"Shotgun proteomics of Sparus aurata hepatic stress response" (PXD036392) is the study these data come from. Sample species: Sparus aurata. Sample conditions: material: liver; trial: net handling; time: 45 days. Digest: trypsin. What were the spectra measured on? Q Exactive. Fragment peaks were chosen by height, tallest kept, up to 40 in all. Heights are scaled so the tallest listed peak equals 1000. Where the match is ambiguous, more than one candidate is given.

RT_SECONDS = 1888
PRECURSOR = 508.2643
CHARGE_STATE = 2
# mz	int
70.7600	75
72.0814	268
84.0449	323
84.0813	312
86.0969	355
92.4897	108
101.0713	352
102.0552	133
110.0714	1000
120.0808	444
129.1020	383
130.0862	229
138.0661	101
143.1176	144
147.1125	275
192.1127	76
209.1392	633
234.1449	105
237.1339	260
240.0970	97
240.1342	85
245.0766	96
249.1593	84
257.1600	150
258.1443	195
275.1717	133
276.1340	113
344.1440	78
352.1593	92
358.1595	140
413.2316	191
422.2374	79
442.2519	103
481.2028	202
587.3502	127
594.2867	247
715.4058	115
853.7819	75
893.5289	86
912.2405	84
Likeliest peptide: HVDELFQK (99%)
Calculated monoisotopic mass: 1014.5134 Da | Intensity explained: 80% | Cleavages seen: 6 of 7 | Precursor neutral mass: 1014.514 Da
Fragment matches:
* 110.0714 = Imm-H
* 209.1392 = a2
* 120.0808 = Imm-F
* 129.1020 = y1-H2O
* 86.0969 = Imm-L/I
* 101.0713 = Imm-Q
* 84.0449 = Imm-E-H2O
* 84.0813 = Imm-K-NH3
* 147.1125 = y1
* 72.0814 = Imm-V
* 237.1339 = b2
* 594.2867 = b5
* 130.0862 = y1-NH3
* 481.2028 = b4
* 258.1443 = y2-NH3
* 257.1600 = y2-H2O
* 358.1595 = int DEL
* 102.0552 = Imm-E
* 275.1717 = y2
* 276.1340 = int FQ
* 245.0766 = int DE
* 352.1593 = b3
* 422.2374 = y3
* 344.1440 = int VDE